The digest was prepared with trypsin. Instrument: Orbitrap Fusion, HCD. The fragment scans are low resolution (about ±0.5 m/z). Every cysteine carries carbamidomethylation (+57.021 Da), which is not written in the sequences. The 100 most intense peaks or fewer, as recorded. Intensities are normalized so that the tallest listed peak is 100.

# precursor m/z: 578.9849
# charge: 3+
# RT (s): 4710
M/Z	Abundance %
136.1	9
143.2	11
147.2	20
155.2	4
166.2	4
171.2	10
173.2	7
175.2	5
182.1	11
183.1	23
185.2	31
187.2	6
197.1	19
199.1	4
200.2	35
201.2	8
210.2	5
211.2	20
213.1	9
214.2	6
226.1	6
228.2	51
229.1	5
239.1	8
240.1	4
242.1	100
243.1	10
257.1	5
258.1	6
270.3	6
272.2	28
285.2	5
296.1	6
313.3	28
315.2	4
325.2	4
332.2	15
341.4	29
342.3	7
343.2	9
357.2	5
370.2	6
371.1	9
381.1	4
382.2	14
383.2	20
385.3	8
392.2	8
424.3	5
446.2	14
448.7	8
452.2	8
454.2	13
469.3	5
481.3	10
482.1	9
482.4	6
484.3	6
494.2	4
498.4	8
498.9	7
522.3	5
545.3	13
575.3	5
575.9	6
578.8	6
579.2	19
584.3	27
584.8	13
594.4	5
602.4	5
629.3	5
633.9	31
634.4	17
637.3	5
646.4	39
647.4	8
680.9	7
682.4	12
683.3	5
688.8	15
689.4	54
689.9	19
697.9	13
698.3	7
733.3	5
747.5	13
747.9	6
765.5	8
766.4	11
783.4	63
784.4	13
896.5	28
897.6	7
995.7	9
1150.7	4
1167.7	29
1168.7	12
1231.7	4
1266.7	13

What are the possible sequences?
AGLVQVGDVIHTVNGQK
P(correct): 99%
Close rivals: n/a

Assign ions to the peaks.
* 147.2 = y1
* 171.2 = b4^2
* 242.1 = b3
* 258.1 = y2-NH3
* 313.3 = a4 or b7^2
* 315.2 = y3-NH3
* 332.2 = y3
* 341.4 = b4
* 371.1 = y10^3 or b8^2
* 392.2 = y7^2
* 446.2 = y4
* 448.7 = y8^2
* 469.3 = b5
* 498.4 = y9^2
* 545.3 = y5 or b11^2
* 584.3 = y11^2
* 633.9 = y12^2
* 646.4 = y6
* 647.4 = y6+i
* 689.4 = y13-H2O^2 or y13-NH3^2
* 697.9 = y13^2
* 747.5 = y14^2
* 765.5 = y7-H2O
* 766.4 = y7-NH3
* 783.4 = y7
* 784.4 = y7+i
* 896.5 = y8
* 897.6 = y8+i
* 995.7 = y9
* 1167.7 = y11
* 1168.7 = y11+i
* 1266.7 = y12

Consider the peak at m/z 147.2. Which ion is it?
mz=147.2; ion=y1; description=the last residue (K), charge 1+

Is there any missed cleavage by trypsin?
No.

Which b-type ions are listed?
b3, b4 and b5.

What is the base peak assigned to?
m/z: 242.1 | Ion: b3 | Description: the first 3 residues (AGL), charge 1+